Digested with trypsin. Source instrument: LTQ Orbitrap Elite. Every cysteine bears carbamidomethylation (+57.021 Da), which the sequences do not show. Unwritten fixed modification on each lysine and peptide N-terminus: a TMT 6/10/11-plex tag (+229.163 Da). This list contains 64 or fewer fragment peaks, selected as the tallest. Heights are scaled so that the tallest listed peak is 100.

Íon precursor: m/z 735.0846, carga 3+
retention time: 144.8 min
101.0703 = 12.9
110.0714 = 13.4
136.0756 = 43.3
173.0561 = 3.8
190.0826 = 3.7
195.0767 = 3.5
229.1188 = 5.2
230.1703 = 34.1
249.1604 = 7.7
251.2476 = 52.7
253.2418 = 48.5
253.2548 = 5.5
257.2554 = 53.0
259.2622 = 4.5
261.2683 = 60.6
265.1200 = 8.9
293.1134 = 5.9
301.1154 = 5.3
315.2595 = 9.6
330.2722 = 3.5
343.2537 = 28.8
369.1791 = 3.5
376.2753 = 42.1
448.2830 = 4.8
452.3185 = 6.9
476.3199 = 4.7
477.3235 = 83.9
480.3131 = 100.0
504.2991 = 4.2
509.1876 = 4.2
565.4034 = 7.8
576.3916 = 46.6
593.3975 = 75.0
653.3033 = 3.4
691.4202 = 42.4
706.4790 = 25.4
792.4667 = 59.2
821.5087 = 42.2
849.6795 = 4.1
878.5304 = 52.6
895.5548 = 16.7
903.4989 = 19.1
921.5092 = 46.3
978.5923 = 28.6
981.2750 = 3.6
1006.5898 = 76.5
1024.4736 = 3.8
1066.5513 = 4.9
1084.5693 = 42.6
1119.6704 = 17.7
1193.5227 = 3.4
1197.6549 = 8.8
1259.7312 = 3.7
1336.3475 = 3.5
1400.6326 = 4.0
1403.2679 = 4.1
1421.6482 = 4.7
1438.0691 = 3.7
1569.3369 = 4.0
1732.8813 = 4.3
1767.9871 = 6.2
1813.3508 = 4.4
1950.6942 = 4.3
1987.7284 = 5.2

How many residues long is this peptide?
The peptide is 15 residues long.

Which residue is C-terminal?
K (lysine).

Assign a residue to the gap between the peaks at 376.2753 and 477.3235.
It works out to 101.0482, which fits threonine (T) (residue mass 101.0477).

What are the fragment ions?
376.2753	y(1)
477.3235	y(2)
576.3916	y(3)
691.4202	y(4)
792.4667	y(5)
921.5092	y(6)
1084.5693	y(7)
1197.6549	y(8)
343.2537	b(1)
480.3131	b(2)
593.3975	b(3)
706.4790	b(4)
821.5087	b(5)
878.5304	b(6)
1006.5898	b(7)
1119.6704	b(8)
903.4989	y(6)-H2O
315.2595	a(1)
452.3185	a(2)
565.4034	a(3)
978.5923	a(7)
173.0561	internal-DG
229.1188	internal-LD
265.1200	internal-YE-CO
293.1134	internal-YE
301.1154	internal-DGQ
509.1876	internal-YETD
101.0703	imm. Q
110.0714	imm. H
136.0756	imm. Y
230.1703	tag ion

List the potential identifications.
IHLLDGQLYETDVTK
Est. probability: 99%

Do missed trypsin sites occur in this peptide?
No site was missed.

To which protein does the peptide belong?
Erythrocyte membrane protein band 4.1 (MGAL_10B088101, A0A8B6FT17), residues 196 to 210.

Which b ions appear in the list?
b1, b2, b3, b4, b5, b6, b7 and b8.

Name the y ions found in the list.
y1, y2, y3, y4, y5, y6, y7 and y8.